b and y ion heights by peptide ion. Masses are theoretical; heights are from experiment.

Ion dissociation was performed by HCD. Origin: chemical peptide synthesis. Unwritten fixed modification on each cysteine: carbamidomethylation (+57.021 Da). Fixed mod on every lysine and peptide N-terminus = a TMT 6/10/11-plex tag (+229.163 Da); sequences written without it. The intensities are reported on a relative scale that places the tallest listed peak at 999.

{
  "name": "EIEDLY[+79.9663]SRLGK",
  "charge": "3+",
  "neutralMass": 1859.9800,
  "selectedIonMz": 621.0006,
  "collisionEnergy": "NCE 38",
  "msms": [[573.318, 999, "y7++"], [716.366, 519, "b4"], [433.297, 509, "y2"], [359.213, 400, "b1"], [546.381, 330, "y3"], [472.297, 160, "b2"], [601.339, 150, "b3"], [630.831, 140, "y8++"], [751.895, 140, "y10++"], [829.450, 140, "b5"], [376.276, 120, "y1"], [658.310, 110, "b8++"], [395.261, 90, "y5++"], [695.352, 60, "y9++"], [351.745, 50, "y4++"], [516.776, 50, "y6++"], [743.363, 30, "b10++"], [1072.480, 30, "b6"], [273.694, 20, "y3++"], [714.852, 20, "b9++"]]
}

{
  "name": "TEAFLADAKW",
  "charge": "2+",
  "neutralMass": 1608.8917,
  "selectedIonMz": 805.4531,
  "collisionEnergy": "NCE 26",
  "msms": [[703.408, 999, "b9++"], [633.392, 969, "y3"], [977.514, 899, "b7"], [791.450, 340, "b5"], [819.456, 320, "y5"], [678.366, 250, "b4"], [460.260, 240, "b2"], [1150.646, 220, "y8"], [531.298, 210, "b3"], [748.419, 200, "y4"], [932.540, 200, "y6"], [1079.609, 190, "y7"], [862.487, 170, "b6"], [1279.688, 150, "y9"], [562.355, 140, "y2"], [331.218, 130, "b1"], [1048.551, 70, "b8"]]
}

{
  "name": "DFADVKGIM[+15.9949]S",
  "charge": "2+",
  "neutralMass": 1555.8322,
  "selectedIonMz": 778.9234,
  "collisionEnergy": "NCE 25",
  "msms": [[726.402, 999, "b9++"], [780.449, 829, "y5"], [678.330, 789, "b4"], [652.884, 579, "b8++"], [567.832, 400, "b6++"], [879.517, 400, "y6"], [345.197, 330, "b1"], [596.342, 200, "b7++"], [492.266, 130, "b2"], [777.398, 130, "b5"], [533.294, 120, "y8++"], [563.303, 110, "b3"], [366.169, 80, "y3"], [994.544, 70, "y7"], [1065.581, 70, "y8"]]
}

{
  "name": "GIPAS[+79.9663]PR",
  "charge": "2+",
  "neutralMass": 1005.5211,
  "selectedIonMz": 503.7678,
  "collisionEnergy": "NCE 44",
  "msms": [[400.276, 999, "b2"], [272.172, 739, "y2"], [175.119, 699, "y1"], [287.192, 480, "b1"], [568.366, 80, "b4"]]
}

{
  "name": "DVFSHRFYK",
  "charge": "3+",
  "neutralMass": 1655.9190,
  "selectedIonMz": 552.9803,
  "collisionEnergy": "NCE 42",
  "msms": [[376.276, 999, "y1"], [345.197, 589, "b1"], [686.407, 490, "y3"], [678.366, 480, "b4"], [539.339, 400, "y2"], [591.334, 340, "b3"], [656.872, 340, "y8++"], [444.266, 330, "b2"], [486.267, 110, "b6++"], [421.758, 90, "y4++"], [533.803, 80, "y6++"], [490.287, 60, "y5++"], [607.338, 60, "y7++"], [815.425, 60, "b5"], [408.216, 40, "b5++"]]
}

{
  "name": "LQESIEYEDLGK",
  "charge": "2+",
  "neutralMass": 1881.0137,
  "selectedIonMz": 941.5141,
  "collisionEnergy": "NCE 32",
  "msms": [[546.381, 999, "y3"], [343.254, 509, "b1"], [1336.647, 500, "b9"], [433.297, 450, "y2"], [600.355, 450, "b3"], [929.514, 410, "b6"], [687.387, 370, "b4"], [471.313, 360, "b2"], [953.514, 320, "y6"], [661.408, 310, "y4"], [800.472, 280, "b5"], [1082.557, 280, "y7"], [376.276, 260, "y1"], [1282.673, 230, "y9"], [790.451, 200, "y5"], [1092.578, 160, "b7"], [1221.620, 140, "b8"], [1539.774, 140, "y11"], [1411.715, 130, "y10"], [1449.731, 110, "b10"], [1195.641, 100, "y8"], [1506.753, 60, "b11"]]
}

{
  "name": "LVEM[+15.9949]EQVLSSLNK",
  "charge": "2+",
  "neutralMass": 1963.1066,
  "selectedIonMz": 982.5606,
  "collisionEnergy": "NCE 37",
  "msms": [[343.254, 999, "b1"], [571.365, 685, "b3"], [442.323, 666, "b2"], [777.467, 607, "y5"], [376.276, 548, "y1"], [890.551, 548, "y6"], [490.319, 450, "y2"], [690.435, 372, "y4"], [603.403, 235, "y3"], [989.619, 235, "y7"], [975.502, 176, "b6"], [1117.678, 176, "y8"], [1246.720, 137, "y9"], [1074.570, 98, "b7"], [718.401, 78, "b4"], [847.443, 78, "b5"], [1187.654, 59, "b8"], [1393.756, 39, "y10"], [1522.798, 20, "y11"]]
}